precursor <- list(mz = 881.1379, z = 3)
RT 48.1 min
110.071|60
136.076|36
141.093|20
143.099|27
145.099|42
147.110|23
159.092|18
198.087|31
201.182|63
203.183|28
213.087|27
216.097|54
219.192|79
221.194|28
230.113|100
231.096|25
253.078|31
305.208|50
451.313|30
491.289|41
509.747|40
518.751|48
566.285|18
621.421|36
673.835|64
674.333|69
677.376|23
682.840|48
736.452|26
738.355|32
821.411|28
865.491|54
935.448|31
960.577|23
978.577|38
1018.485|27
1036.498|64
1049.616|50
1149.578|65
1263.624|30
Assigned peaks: 159.09 W immonium, 491.29 b1, 621.42 y3, 677.38 internal-EDK[iTRAQ8plex], 736.45 y4, 821.41 b4, 865.49 y5, 935.45 b5, 960.58 y6-H2O, 978.58 y6, 1018.49 b6-H2O, 1036.50 b6, 1049.62 y7, 1149.58 b7, 1263.62 b8
ID: [iTRAQ8plex]-WNTDNTLNTEVAIEDK[iTRAQ8plex]VA (firm)
Cleavages seen: 11 of 17 | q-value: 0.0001 | Measured neutral mass: 2640.392 Da | Specificity: one end was not made by the enzyme

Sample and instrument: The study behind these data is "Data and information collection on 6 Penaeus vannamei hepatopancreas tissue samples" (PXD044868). The sample analysed here came from Penaeus vannamei. Recorded for this sample: material: hepatopancreas; treatment: white spot syndrome virus infection; time: 12 h post infection. Digestion: trypsin. Instrument used: Q Exactive HF.